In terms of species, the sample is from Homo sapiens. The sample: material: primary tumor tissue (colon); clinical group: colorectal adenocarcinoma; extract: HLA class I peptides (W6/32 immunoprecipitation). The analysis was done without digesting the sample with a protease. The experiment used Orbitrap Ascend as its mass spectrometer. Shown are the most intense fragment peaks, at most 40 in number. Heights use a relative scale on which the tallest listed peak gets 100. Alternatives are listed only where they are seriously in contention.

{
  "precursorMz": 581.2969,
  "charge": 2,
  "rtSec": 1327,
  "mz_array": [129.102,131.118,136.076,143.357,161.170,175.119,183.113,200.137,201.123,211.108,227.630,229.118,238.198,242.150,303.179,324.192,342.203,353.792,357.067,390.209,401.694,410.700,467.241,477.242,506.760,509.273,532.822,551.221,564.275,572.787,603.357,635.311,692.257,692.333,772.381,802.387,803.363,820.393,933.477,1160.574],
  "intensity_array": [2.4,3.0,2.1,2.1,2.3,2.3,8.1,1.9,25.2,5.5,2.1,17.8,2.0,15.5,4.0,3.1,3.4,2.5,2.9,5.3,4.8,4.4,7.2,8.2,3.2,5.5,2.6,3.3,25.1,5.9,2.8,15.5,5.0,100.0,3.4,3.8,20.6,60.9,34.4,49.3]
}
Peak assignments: y8 (692.33), y9 (820.39), y10 (933.48), a2 (201.12), y6 (564.28), y9-NH3 (803.36), b2 (229.12), y7 (635.31), internal-IQ (242.15), y5 (477.24), y10++ (467.24), p-NH3++ (572.79), b5-H2O (509.27), b2-H2O (211.11), y4 (390.21), y9-H2O++ (401.69), y9++ (410.70), y3 (303.18), y9-H2O (802.39), b3 (342.20), b8 (772.38), b3-H2O (324.19), y1 (175.12)
Interpretation: EVIQGASSSAGR
Conf.: 99%
Elemental formula: C46H80N16O19 | Precursor mass error: +0.6 ppm | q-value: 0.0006 | Organism: Homo sapiens | Neutral mass: 1160.579 Da